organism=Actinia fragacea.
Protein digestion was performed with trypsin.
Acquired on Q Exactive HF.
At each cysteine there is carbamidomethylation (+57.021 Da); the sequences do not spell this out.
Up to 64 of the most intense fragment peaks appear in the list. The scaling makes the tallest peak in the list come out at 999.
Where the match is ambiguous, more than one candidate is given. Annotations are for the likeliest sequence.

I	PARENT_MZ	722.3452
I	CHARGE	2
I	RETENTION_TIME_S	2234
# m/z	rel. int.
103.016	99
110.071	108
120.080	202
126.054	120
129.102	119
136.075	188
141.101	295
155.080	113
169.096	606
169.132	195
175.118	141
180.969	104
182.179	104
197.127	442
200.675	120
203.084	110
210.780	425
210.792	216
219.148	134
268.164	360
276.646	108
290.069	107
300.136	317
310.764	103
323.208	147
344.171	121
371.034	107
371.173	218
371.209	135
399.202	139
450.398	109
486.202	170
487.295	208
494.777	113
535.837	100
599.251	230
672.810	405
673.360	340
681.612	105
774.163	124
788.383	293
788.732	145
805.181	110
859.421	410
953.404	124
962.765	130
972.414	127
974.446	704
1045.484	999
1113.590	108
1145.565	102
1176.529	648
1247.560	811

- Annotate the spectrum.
  175.12 y1
487.30 y4
673.36 y6
788.38 y7
859.42 y8
974.45 y9
1045.48 y10
1176.53 y11
1247.56 y12
672.81 y13²⁺
197.13 b2
268.16 b3
399.20 b4
169.13 a2
371.21 a4
141.10 internal-PA-CO
169.10 internal-PA
203.08 internal-AM
300.14 internal-PAM
371.17 internal-PAMA
486.20 internal-PAMAD

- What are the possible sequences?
  #1 VPAMADADADLQAR - 0.99

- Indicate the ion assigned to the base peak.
  m/z 1045.484 is y10: the last 10 residues (ADADADLQAR), charge 1+.

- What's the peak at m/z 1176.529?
  The peak at m/z 1176.529 comes from y11, that is, the last 11 residues (MADADADLQAR), charge 1+.

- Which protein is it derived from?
  Charged multivesicular body protein 2a-like (LOC116297379, A0A6P8I1Q4, Actinia tenebrosa), residues 202 to 215.